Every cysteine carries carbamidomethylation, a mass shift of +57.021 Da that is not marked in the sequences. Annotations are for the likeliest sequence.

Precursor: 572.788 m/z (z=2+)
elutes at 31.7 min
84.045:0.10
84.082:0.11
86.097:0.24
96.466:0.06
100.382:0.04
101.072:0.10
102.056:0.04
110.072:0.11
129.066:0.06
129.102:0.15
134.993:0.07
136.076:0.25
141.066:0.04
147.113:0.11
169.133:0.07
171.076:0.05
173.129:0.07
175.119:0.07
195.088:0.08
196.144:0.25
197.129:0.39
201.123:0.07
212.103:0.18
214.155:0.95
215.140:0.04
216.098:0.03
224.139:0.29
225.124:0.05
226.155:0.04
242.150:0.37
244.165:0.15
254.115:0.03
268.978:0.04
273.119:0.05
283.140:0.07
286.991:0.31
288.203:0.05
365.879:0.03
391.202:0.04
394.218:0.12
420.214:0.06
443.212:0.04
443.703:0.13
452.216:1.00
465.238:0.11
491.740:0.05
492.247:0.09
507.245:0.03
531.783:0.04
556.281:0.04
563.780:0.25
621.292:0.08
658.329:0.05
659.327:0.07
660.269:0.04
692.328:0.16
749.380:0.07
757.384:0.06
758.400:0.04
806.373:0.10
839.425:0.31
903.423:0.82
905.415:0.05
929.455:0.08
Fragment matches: 84.045 immonium E-H2O, 84.082 immonium K-NH3, 86.097 immonium L/I, 101.072 a1, 102.056 immonium E, 129.102 y1-H2O, 147.113 y1, 212.103 internal-PN, 214.155 a2, 224.139 b2-H2O, 225.124 b2-NH3, 226.155 y2-H2O, 242.150 b2, 244.165 y2, 283.140 internal-PNA, 391.202 y3, 420.214 y8-CH4SO^2+, 443.212 y8-H2O^2+, 443.703 y8-NH3^2+, 452.216 y8^2+, 492.247 y4, 563.780 p-H2O^2+, 621.292 y5, 660.269 internal-PNAETM[Oxidation], 692.328 y6, 806.373 y7, 839.425 y8-CH4SO, 903.423 y8
Best hit: QLPNAETM[Oxidation]PK
Estimated confidence: 0.99
Modified residues: oxidation on M8
Intensity explained: 66%
Bond coverage: 8 of 9
Species: Pristionchus pacificus
Measured neutral mass: 1143.561 Da

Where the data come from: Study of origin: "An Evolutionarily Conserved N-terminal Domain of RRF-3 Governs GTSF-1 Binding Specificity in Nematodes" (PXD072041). The study covers Caenorhabditis briggsae and Pristionchus pacificus. Sample details: material: whole animals (gravid adults); genotype: wild type; treatment: IgG control (rabbit IgG); time: adult; extract: immunoprecipitation. The proteins were cleaved with trypsin. Instrument: Q Exactive Plus; fragmentation: HCD.